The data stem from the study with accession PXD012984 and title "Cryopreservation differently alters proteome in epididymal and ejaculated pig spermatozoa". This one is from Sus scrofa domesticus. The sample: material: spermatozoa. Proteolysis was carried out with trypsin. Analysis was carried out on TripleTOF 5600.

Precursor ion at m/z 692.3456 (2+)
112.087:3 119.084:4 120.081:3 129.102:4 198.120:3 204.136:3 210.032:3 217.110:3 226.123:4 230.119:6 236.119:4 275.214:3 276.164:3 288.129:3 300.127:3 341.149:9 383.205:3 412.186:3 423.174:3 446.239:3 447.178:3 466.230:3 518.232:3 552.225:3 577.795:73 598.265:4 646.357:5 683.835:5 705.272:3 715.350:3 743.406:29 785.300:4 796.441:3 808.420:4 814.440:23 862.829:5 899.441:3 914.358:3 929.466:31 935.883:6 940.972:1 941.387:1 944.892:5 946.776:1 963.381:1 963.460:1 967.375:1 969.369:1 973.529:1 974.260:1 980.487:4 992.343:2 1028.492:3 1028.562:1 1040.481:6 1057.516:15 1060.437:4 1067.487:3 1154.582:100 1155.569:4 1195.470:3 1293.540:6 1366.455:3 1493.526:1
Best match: TQPQDAPSLVGDR [0.99]
Theoretical neutral mass: 1382.6790 Da; Precursor error: -1.7 ppm; Share of listed intensity explained: 69%; Backbone bonds with an ion: 7 of 12; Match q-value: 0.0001; From protein: Actin like 9 (ACTL9, A0A4X1VLN3); Protein positions: 32-44; Taxon: Sus scrofa; Precursor neutral mass: 1382.677 Da; Order taken from the database: T1-Q2, S8-L9, V10-R13
Fragment ions: 112.09 Imm-R-NH3, 341.15 int. PQD, 412.19 int. PQDA, 446.24 y4, 577.80 y11^2, 646.36 y6, 683.84 precursor-NH3^2, 743.41 y7, 796.44 y8-H2O, 814.44 y8, 929.47 y9, 1040.48 y10-NH3, 1057.52 y10, 1154.58 y11